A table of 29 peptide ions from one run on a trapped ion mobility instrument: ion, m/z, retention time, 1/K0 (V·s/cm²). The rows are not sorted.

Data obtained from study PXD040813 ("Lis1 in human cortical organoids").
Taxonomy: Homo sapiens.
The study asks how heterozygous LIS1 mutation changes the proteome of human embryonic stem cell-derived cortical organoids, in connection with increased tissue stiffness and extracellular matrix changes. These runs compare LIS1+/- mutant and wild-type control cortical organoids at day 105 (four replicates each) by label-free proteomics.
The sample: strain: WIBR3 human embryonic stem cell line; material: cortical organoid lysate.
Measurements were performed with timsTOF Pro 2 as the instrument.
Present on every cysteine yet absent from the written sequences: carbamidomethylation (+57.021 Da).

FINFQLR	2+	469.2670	51.1	0.794
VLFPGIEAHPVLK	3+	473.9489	54.7	0.786
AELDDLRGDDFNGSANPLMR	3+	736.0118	55.9	0.882
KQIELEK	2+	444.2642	6.7	0.783
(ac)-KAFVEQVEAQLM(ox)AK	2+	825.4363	76.1	1.030
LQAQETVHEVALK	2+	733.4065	28.4	0.994
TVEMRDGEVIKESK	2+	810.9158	15.5	1.003
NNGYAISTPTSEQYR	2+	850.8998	32.8	1.001
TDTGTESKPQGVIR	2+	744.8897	11.6	0.973
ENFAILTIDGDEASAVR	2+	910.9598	64.4	1.067
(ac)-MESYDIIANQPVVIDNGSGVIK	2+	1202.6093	82.5	1.267
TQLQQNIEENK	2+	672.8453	15.9	0.935
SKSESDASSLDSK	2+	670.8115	3.9	0.890
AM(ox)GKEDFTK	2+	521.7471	3.8	0.819
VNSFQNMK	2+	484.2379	13.4	0.791
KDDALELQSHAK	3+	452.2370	10.3	0.743
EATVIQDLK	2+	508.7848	32.0	0.818
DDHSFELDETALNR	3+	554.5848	45.7	0.794
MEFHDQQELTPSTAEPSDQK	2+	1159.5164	34.3	1.169
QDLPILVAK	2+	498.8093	47.9	0.874
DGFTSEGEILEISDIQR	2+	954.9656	68.3	1.096
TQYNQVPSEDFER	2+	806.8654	34.4	0.980
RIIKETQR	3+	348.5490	1.5	0.658
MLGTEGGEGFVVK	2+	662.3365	44.6	0.925
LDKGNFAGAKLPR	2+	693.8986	37.6	0.995
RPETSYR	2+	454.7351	0.0	0.764
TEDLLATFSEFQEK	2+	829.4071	70.9	1.012
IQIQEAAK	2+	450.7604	14.2	0.795
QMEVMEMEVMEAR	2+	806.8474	57.0	1.005